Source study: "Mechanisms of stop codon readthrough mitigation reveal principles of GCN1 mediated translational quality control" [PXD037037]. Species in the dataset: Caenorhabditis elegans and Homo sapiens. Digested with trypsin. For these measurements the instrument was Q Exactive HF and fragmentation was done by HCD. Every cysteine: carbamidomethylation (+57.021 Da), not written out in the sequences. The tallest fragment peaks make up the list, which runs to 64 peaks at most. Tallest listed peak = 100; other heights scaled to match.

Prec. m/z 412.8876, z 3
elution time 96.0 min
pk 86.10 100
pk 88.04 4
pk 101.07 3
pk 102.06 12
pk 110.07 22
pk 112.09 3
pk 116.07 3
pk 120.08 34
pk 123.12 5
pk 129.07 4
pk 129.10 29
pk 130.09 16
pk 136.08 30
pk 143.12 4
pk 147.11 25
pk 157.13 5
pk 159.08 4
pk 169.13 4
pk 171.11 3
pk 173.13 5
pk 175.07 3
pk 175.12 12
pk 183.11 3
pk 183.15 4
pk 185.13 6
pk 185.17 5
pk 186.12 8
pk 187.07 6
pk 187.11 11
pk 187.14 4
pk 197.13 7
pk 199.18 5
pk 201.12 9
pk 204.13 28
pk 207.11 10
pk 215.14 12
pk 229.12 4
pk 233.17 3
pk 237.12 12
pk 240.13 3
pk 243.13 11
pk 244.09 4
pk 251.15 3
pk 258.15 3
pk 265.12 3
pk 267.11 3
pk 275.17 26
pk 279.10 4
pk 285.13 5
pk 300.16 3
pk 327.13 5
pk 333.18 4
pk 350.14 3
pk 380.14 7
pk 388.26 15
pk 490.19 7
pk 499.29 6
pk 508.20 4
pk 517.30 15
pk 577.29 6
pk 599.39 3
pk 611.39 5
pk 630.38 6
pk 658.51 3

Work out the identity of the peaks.
  147.11 y1 +K
  204.13 y2 +G
  275.17 y3 +A
  388.26 y4 +L
  517.30 y5 +E
  630.38 y6 +I
  265.12 b2 +TY
  380.14 b3 +D
  508.20 b5 +AG
  129.10 y1-H2O
  130.09 y1-NH3
  186.12 y2-H2O
  187.11 y2-NH3
  258.15 y3-NH3
  499.29 y5-H2O
  490.19 b5-H2O
  237.12 a2
  101.07 AG-CO internal
  129.07 AG internal
  157.13 LA-CO internal
  159.08 DA-CO internal
  185.13 LA internal
  187.07 DA internal
  215.14 IE-CO internal
  243.13 IE internal
  244.09 DAG internal
  279.10 YD internal
  350.14 YDA internal
  86.10 imm. L/I
  88.04 imm. D
  102.06 imm. E
  136.08 imm. Y

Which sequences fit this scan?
{"TYDAGVIELAGK": 0.99}

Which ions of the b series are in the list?
b2, b3 and b5.

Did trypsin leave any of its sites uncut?
Missed sites: 0.

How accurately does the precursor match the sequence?
Using the theoretical m/z of 412.8872, one obtains an error of +1.0 ppm.

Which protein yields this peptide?
Transthyretin-like protein 2 (ttr-2, P34500, Caenorhabditis elegans), residues 127 to 138.